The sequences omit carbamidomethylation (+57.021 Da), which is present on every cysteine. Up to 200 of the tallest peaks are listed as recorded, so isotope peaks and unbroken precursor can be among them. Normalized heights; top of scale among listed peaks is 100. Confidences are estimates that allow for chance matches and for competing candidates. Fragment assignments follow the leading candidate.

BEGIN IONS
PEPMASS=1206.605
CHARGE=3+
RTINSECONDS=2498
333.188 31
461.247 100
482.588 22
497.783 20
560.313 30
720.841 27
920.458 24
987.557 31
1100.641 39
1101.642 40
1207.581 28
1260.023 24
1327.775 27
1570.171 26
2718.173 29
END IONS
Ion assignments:
- 333.188: y3
- 461.247: y5
- 560.313: y6
- 987.557: y10
- 1100.641: y11
- 1327.775: y13
- 1101.642: y11 M+1
Matches:
1. NM(+15.99)PQNSHAIGNIIGGFM(+15.99)QANYNILSNLIVGAGTR | about even, 60%

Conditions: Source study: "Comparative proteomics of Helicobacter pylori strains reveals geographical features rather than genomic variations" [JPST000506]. Recorded for this sample: organism: Helicobacter pylori. Digestion enzyme: trypsin.